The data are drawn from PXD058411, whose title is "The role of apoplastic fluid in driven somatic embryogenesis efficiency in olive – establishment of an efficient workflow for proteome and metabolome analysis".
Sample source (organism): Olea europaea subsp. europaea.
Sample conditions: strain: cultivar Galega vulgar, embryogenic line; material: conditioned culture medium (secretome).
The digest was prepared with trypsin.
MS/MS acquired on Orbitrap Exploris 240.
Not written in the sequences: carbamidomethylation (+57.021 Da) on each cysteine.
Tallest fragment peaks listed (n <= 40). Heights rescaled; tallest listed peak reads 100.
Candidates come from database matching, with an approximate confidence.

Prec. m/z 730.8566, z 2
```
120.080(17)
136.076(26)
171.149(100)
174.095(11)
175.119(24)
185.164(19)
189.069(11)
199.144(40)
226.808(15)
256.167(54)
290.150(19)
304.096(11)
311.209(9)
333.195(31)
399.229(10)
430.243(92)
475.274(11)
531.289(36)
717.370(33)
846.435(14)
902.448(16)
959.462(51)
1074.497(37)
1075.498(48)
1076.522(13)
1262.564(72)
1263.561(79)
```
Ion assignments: 175.119 is y1 +R, 430.243 is y4 +PAS, 531.289 is y5 +T, 717.370 is y6 +W, 902.448 is y8 +GQ, 959.462 is y9 +G, 1074.497 is y10 +D, 1262.564 is y12 +GM, 199.144 is b2 +VV, 256.167 is b3 +G, 171.149 is a2, 189.069 is internal-GM, 304.096 is internal-GMD, 1075.498 is y10 M+1, 1263.561 is y12 M+1
Best candidate: VVGMDGGQWTPASR (secure)
Formula: C62H97N19O20S
Precursor error: +7.4 ppm
Intensity explained: 78%
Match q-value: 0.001
Stretches of unproven order: G7-Q8, P11-S13